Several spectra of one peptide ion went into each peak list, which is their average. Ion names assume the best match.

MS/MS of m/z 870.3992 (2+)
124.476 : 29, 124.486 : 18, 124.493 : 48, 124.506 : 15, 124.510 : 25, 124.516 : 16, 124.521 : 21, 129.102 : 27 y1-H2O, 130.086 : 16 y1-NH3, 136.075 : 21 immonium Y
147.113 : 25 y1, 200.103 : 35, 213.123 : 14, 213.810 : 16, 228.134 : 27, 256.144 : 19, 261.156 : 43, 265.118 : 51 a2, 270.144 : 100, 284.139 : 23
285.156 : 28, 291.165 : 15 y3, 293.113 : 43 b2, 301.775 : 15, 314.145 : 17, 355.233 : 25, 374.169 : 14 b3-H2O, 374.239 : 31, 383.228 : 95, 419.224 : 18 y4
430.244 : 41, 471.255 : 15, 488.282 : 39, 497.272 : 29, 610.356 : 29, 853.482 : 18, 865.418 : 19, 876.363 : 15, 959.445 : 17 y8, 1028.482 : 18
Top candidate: EYVANGFYDYVQSGK
Reliability: 90%
Molecular formula: C80H110N18O26; Calculated mass: 1738.7839 Da; Intensity explained: 22%; Cleavages seen: 5 of 14; Order not shown by the fragments: E1-Y2, V3-F7, Y8-V11, S13-G14

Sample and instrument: The sample was sourced from Escherichia coli. Frag. method: HCD.